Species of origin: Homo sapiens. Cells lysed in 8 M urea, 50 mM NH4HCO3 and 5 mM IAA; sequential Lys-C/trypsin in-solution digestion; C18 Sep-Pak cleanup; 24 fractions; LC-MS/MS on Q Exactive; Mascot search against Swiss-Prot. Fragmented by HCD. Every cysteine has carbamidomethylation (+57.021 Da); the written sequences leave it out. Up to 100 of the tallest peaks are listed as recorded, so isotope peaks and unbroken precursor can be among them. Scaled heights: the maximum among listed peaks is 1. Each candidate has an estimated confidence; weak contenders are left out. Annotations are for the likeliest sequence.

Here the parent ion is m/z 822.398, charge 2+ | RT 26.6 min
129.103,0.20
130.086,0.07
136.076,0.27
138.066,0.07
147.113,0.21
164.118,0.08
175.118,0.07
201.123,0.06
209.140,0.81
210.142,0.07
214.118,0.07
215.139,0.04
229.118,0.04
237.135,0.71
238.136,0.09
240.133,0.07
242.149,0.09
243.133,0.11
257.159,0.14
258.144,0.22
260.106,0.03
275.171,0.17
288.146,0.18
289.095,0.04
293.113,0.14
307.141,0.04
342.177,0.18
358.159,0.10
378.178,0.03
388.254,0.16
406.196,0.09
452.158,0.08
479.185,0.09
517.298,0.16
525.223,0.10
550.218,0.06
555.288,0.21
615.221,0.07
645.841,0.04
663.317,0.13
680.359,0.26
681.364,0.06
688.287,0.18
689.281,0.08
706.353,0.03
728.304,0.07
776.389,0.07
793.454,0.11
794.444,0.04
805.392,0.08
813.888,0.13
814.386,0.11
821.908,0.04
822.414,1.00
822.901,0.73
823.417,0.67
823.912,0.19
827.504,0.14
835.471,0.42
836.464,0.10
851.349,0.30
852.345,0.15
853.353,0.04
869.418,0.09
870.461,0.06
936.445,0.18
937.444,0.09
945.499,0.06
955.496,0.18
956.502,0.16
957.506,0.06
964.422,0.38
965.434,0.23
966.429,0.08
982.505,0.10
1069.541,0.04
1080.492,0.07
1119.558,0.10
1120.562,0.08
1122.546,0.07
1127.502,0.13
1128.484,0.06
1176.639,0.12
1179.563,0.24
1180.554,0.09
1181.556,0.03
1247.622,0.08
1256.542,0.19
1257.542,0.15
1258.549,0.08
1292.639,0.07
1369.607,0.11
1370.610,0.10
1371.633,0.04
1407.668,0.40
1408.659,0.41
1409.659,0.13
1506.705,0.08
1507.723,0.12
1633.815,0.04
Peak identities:
- y1 +K, 147.113
- y2 +Q, 275.171
- y3 +L, 388.254
- y4 +E, 517.298
- y5 +Y, 680.359
- y6 +I, 793.454
- y8 +YY, 1119.558
- y9 +Q, 1247.622
- y10 +C, 1407.668
- y11 +V, 1506.705
- b2 +HV, 237.135
- b4 +CQ, 525.223
- b5 +Y, 688.287
- b6 +Y, 851.349
- b7 +I, 964.422
- b8 +Y, 1127.502
- b9 +E, 1256.542
- b10 +L, 1369.607
- y1-18, 129.103
- y1-17, 130.086
- y2-18, 257.159
- y2-17, 258.144
- a2, 209.140
- precursor-17(2+), 813.888
- internal EL-28, 215.139
- internal LQ, 242.149
- internal EL, 243.133
- internal VC, 260.106
- internal CQ, 289.095
- internal YE, 293.113
- internal IYE, 406.196
- internal CQY, 452.158
- internal CQYY, 615.221
- imm(Y), 136.076
- a2 isotope, 210.142
- b2 isotope, 238.136
- y5 isotope, 681.364
- precursor-17(2+) isotope, 814.386
- b6 isotope, 852.345
- b6 2nd isotope, 853.353
- b7 isotope, 965.434
- b7 2nd isotope, 966.429
- y8 isotope, 1120.562
- b9 isotope, 1257.542
- b9 2nd isotope, 1258.549
- b10 isotope, 1370.610
- y10 isotope, 1408.659
- y10 2nd isotope, 1409.659
Candidate peptides:
#1 HVCQYYIYELQK | 0.99
Modified residues: only the fixed ones
Elemental formula: C76H110N18O21S
Monoisotopic mass: 1642.7814 Da
Backbone bonds with an ion: 11 of 11
Source protein: Structural maintenance of chromosomes protein 4 (SMC4, Q9NTJ3)
Position in protein: 321-332
Species: Homo sapiens
Measured neutral mass: 1642.781 Da
Stretches of unproven order: none